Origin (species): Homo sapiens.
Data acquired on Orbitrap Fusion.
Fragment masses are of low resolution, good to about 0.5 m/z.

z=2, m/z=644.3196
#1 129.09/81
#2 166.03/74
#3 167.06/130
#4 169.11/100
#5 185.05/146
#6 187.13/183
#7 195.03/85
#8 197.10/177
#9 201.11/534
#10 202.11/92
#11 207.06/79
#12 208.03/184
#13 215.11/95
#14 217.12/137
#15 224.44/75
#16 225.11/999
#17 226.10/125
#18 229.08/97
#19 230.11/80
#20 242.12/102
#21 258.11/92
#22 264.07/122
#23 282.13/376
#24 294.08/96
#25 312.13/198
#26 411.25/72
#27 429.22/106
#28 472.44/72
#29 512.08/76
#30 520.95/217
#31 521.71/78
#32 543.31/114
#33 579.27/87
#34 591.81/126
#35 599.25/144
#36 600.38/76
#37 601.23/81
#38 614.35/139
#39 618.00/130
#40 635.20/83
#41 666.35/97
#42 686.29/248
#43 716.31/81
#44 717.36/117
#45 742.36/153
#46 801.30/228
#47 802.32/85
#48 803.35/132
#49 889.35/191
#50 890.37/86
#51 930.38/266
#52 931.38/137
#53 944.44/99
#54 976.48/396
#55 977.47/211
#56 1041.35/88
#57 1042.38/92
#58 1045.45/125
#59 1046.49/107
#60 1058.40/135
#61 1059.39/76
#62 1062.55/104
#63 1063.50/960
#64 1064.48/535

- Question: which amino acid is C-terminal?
  Arginine, R.

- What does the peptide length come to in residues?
  Number of residues: 12.

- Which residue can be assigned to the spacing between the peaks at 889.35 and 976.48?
  Gap of 87.13 observed, consistent with residue mass 87.03 for serine (S).

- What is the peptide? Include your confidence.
  * SHSSFQASLTGR[+10.0083]: 0.99

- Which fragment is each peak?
  185.05 → y1
242.12 → y2
543.31 → y5
614.35 → y6
742.36 → y7
889.35 → y8
976.48 → y9
1063.50 → y10
225.11 → b2
312.13 → b3
167.06 → y1-18
1045.45 → y10-18
207.06 → b2-18
294.08 → b3-18
197.10 → a2
635.20 → precursor-18^2
890.37 → y8 iso1
977.47 → y9 iso1
1064.48 → y10 iso1

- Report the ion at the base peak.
  Ion: b2. m/z: 225.11. Corresponds to the first 2 residues (SH), charge 1+.

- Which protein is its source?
  Transmembrane protein 214 (TMEM214, Q6NUQ4), residues 503 to 514.

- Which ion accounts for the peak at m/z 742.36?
  The signal at m/z 742.36 is annotated y7: the last 7 residues (QASLTGR), charge 1+.